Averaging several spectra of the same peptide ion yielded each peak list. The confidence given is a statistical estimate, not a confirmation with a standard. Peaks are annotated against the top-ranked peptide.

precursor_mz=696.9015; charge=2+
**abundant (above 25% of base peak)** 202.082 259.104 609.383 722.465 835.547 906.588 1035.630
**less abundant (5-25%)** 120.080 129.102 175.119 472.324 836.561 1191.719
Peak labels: y9 (1035.630); y5 (609.383); y6 (722.465); b2 (202.082); y8 (906.588); b3 (259.104); y7 (835.547); y11 (1191.719); y4 (472.324); y1 (175.119); y7 isotope (836.561)
Best hit: NSGVEALIHAILR, secure
Calculated monoisotopic mass: 1391.7885 Da | Share of listed intensity explained: 94% | Bond coverage: 9 of 12 | Residues the ladder does not order: N1-S2, A10-L12

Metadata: The sample derives from Homo sapiens. Fragmented by HCD.